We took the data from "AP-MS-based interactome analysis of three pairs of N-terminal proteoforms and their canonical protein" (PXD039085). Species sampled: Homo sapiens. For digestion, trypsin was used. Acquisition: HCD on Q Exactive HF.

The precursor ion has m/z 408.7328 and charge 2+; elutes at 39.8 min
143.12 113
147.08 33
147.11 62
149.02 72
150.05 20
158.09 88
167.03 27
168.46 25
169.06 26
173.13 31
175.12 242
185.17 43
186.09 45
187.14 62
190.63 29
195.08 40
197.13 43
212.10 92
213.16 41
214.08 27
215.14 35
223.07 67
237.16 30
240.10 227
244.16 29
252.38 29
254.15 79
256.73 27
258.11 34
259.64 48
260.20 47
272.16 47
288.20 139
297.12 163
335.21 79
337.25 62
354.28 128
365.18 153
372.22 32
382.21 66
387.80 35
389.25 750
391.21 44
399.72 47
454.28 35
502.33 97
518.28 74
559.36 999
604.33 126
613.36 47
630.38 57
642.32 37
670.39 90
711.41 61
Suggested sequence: EQGITLR - 99%
PTMs: none
Calculated mass: 815.4501 Da
Mass error: +1.1 ppm
Intensity explained: 63%
Bonds covered: 5 of 6
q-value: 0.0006
Protein's organism: Homo sapiens
Neutral mass: 815.451 Da
Order not fixed by the main ion series: E1-Q2
Matched peaks:
y1	175.12
y2	288.20
y3	389.25
y4	502.33
y5	559.36
b2	258.11
y1-NH3	158.09
y3-NH3	372.22
y6-NH3	670.39
y6-H2O++	335.21
b2-H2O	240.10
b3-H2O	297.12
QG internal	186.09
IT-CO internal	187.14
IT-H2O internal	197.13
IT internal	215.14
GIT-H2O internal	254.15
GIT internal	272.16